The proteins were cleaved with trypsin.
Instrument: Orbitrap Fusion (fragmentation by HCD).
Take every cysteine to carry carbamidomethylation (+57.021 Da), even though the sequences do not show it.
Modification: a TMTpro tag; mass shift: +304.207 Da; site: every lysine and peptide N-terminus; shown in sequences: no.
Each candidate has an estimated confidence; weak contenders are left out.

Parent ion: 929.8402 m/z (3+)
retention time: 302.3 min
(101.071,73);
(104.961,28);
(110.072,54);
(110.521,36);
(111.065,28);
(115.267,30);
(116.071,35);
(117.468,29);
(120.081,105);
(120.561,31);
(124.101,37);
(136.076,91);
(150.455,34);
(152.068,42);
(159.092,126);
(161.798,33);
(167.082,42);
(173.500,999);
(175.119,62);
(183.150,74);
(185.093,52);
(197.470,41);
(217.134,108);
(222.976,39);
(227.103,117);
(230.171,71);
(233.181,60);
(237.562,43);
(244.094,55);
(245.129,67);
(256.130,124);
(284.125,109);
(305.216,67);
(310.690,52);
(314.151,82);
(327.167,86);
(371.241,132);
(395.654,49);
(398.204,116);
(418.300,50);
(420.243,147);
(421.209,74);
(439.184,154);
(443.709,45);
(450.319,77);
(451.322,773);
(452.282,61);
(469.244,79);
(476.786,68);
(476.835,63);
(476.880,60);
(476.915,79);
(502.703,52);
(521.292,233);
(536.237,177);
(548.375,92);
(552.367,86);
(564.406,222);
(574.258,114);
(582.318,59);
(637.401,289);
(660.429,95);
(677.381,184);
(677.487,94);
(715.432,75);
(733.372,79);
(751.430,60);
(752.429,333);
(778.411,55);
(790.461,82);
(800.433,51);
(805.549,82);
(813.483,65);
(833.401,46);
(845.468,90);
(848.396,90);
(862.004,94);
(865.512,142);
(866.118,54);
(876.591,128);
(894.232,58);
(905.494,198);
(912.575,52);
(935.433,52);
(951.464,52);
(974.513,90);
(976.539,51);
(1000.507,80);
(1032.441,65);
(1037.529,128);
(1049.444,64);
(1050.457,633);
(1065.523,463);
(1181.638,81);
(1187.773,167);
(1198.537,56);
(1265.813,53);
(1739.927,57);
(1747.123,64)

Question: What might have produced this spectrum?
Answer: N[+0.9840]GSLLDCPPPEDPTIAQLLK
Estimated probability: 0.99
Also possible: nothing close

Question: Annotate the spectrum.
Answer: 101.07 immonium Q, 305.22 whole tag, 420.24 b1, 421.21 PPPE internal, 439.18 PPED internal, 451.32 y1, 536.24 PPPED internal, 564.41 y2, 677.38 b4, 677.49 y3, 790.46 b5, 805.55 y4, 813.48 y12^2+, 862.00 y13^2+, 876.59 y5, 905.49 b6, 1037.53 a7, 1065.52 b7, 1187.77 y8

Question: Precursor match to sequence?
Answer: Since the calculated m/z is 929.8413, the error works out to -1.2 ppm.

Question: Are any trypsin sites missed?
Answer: There are none.

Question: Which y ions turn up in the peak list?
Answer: y1, y2, y3, y4, y5, y8, y12 and y13.

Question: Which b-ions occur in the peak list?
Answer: b1, b4, b5, b6 and b7.